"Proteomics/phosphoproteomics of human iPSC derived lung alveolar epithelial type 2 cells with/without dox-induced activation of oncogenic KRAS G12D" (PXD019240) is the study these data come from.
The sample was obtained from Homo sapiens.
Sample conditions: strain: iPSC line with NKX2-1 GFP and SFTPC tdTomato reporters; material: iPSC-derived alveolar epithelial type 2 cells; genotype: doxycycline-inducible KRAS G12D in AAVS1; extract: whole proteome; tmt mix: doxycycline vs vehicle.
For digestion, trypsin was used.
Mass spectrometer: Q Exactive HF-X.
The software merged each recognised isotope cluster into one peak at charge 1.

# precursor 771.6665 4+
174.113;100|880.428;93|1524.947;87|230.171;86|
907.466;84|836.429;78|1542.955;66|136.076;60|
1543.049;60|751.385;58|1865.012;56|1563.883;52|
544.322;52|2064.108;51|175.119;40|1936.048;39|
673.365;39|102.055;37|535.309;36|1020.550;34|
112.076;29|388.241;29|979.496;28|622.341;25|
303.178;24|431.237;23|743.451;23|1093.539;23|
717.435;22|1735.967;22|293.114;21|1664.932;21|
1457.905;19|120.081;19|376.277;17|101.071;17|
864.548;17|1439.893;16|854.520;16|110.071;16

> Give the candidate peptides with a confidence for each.
(tmt)-SAFSEEVNIK(tmt)TAEAQLAYELQGAR, secure, 99%

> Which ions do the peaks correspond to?
880.428 b6, 230.171 cleaved tag, 907.466 y8, 836.429 y7, 136.076 imm(Y), 751.385 b5, 1865.012 b13, 1563.883 b10, 544.322 y5, 2064.108 b15, 175.119 y1, 1936.048 b14, 673.365 y6, 102.055 imm(E), 535.309 b3, 1020.550 y9, 388.241 b2, 979.496 b7, 622.341 b4, 303.178 y3, 431.237 y4, 1093.539 b8, 1735.967 b12, 293.114 int(YE), 1664.932 b11, 120.081 imm(F), 101.071 imm(Q)

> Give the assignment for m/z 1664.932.
At m/z 1664.932 the ion is b11, which denotes the first 11 residues (SAFSEEVNIKT), charge 1+.